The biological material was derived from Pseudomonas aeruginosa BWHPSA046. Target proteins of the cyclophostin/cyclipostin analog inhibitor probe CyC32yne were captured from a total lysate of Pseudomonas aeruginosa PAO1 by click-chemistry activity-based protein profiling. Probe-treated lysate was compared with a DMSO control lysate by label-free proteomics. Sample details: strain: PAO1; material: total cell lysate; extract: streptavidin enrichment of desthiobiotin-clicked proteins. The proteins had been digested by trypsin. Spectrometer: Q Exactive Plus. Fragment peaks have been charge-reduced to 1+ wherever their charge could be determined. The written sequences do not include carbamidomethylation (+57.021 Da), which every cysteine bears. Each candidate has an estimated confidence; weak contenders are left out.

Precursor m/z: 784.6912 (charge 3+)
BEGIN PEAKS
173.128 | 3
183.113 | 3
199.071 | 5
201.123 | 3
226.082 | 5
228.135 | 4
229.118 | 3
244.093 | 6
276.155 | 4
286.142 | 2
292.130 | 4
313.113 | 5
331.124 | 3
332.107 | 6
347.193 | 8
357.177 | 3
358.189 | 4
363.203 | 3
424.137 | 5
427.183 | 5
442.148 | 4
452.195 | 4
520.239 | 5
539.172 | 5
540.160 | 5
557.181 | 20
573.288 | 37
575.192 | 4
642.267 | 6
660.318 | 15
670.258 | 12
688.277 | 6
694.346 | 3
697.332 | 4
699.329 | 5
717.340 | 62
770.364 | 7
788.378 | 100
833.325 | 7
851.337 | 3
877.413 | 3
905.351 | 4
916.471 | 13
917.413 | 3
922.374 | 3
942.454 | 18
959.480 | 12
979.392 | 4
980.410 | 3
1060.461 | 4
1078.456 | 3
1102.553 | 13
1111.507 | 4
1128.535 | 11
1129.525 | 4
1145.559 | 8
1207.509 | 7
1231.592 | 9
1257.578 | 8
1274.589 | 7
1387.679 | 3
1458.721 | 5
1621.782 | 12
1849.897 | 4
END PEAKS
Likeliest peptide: ENSEDIYAGVEWK[Carbamyl]AGSPEAEK (confidence 90%)
Elemental formula: C101H150N26O39; Calculated monoisotopic mass: 2351.0553 Da; Precursor mass error: -1.5 ppm; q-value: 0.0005; Neutral mass: 2351.052 Da; Stretches of unproven order: E1-N2, E4-D5, P17-E18, E20-K21
Peak assignments: {"internal DI-28": 201.123, "b2-18": 226.082, "internal AGV": 228.135, "internal DI": 229.118, "b2": 244.093, "y2": 276.155, "internal GVE": 286.142, "internal YAG": 292.130, "b3-18": 313.113, "b3": 331.124, "internal SED": 332.107, "y3": 347.193, "internal AGVE": 357.177, "internal WK[Carbamyl]": 358.189, "internal PEAE": 427.183, "b5-18": 557.181, "y5": 573.288, "b5": 575.192, "y6": 660.318, "b6": 688.277, "y7-18": 699.329, "y7": 717.340, "y8-18": 770.364, "y8": 788.378, "b7-18": 833.325, "b7": 851.337, "b8-17": 905.351, "b8": 922.374, "y9-17": 942.454, "y9": 959.480, "b9": 979.392, "b10-18": 1060.461, "b10": 1078.456, "y10-17": 1128.535, "y10": 1145.559, "b11": 1207.509, "y11-17": 1257.578, "y11": 1274.589}